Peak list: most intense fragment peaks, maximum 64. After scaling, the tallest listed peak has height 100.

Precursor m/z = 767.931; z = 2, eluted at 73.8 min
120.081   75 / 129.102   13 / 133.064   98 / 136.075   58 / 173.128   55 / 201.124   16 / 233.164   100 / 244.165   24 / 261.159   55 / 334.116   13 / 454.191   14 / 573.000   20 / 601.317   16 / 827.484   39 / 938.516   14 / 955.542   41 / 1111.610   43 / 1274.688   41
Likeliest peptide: LFYGVQLLLDEPK [fairly confident, 90%]
Mods: none
Chemical formula: C74H115N15O20
Matched intensity: 65%
Cleavages seen: 5 of 12
Order not fixed by the main ion series: L1-F2, Y3-V5, L9-E11, P12-K13
Ion assignments:
ion	m/z
F immonium	120.081
y1-H2O	129.102
Y immonium	136.075
a2	233.164
y2	244.165
b2	261.159
y5	601.317
y7	827.484
y8-NH3	938.516
y8	955.542
y11	1274.688

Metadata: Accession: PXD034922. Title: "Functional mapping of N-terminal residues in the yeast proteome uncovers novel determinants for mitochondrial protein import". Source organism: Saccharomyces cerevisiae. The study tests whether N-terminal acetyltransferases NatA, NatB and NatC bind translating ribosomes that make specific sets of proteins, especially mitochondrial precursors for NatC. Protein A-tagged catalytic subunits (Ard1p, Nat3p, Mak3p) were immunoprecipitated by selective translating ribosome affinity purification, with an untagged strain as control. Co-purified proteins were identified by label-free LC-MS/MS in two independent experiments. Experimental condition: strain: BY4741; material: cells; genotype: NAT3-protein A tagged; treatment: bait Nat3p (NatB); extract: IgG affinity purification of translating ribosomes (sel-TRAP). The digest was prepared with trypsin. Spectra were recorded on Q Exactive using HCD fragmentation.